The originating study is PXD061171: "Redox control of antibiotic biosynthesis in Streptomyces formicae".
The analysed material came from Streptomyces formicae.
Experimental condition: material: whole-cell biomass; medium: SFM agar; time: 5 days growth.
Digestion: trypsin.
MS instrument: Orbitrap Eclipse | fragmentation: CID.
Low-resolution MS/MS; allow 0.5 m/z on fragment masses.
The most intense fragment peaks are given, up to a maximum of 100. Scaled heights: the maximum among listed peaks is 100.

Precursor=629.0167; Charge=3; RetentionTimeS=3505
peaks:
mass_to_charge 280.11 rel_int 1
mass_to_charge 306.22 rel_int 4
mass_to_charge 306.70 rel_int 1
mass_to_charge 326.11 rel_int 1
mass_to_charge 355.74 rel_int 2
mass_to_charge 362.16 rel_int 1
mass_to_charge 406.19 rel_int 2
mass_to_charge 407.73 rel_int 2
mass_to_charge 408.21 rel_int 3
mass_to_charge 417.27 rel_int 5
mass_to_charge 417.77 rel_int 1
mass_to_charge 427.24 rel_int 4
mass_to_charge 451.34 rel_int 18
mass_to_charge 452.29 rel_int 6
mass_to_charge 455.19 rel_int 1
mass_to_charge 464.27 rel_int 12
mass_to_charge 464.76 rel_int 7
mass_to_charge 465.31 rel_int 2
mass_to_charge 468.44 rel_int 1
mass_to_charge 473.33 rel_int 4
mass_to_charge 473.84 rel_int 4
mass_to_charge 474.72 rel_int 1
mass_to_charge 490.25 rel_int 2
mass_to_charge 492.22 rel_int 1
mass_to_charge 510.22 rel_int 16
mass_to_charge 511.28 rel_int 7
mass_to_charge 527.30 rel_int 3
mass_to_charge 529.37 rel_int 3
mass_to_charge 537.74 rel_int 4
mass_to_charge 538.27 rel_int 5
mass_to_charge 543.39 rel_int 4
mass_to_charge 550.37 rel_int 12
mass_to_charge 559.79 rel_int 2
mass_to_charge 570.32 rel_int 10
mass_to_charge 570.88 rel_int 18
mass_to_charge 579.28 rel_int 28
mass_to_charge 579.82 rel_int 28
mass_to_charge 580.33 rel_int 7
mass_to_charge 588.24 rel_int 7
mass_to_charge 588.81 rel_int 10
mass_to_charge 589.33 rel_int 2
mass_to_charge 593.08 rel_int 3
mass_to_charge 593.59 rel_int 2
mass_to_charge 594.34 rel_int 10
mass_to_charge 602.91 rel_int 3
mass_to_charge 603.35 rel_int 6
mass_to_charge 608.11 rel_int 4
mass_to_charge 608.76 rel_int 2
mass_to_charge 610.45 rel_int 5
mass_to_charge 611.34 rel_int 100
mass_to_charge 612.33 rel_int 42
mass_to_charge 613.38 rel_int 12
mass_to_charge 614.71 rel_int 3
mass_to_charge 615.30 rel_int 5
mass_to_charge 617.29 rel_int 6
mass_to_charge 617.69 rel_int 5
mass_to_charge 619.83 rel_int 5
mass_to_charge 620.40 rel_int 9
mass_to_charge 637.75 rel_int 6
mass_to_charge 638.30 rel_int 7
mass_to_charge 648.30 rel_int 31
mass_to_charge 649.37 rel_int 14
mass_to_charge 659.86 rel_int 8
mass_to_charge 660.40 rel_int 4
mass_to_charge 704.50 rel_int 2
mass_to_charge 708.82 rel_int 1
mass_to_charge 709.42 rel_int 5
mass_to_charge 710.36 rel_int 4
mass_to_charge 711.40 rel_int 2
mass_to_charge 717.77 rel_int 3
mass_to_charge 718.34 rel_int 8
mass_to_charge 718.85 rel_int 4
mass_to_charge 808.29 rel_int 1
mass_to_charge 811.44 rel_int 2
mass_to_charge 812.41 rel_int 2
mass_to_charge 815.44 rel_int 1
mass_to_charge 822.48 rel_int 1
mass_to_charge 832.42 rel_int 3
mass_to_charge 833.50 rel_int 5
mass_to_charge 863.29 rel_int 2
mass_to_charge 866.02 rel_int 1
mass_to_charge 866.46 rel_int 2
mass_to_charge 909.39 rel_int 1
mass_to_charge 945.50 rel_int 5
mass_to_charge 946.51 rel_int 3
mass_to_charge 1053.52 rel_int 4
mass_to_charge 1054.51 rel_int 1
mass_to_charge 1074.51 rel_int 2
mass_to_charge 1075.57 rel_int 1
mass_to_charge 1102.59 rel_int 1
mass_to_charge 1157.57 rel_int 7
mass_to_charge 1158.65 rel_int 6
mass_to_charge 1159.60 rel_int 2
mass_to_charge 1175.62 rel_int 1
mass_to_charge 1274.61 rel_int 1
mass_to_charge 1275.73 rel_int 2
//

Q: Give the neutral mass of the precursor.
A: Neutral mass: 1884.028 Da; formula: (m/z − 1.00728) × 3.

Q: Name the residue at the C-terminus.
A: K, lysine.

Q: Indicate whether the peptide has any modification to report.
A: Yes. What should be reported: a TMTpro tag on the N-terminus, carbamidomethylation on C11 and a TMTpro tag on K12.

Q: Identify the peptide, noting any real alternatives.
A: [TMTpro]-GQGTPSLETVC[Carbamidomethyl]K[TMTpro]
Conf.: 99%
Close rivals: none in contention

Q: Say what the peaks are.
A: 611.34: y(2); 612.33: y(2) M+1; 648.30: b(4); 579.28: b(9)-H2O++; 451.34: y(1); 570.88: y(7)++; 649.37: b(4) M+1; 464.27: b(7)-H2O++; 588.81: b(9)++; 594.34: y(2)-NH3; 620.40: a(4); 1157.57: b(9)-H2O; 452.29: y(1) M+1; 1158.65: b(9)-H2O M+1; 945.50: b(7); 1053.52: y(6); 537.74: b(8)++; 527.30: y(6)++; 832.42: b(6); 946.51: b(7) M+1; 1054.51: y(6) M+1

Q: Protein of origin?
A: Uncharacterized protein (KY5_6403c, A0A291QI82), residues 54 to 65.

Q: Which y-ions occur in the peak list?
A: y1, y2, y6 and y7.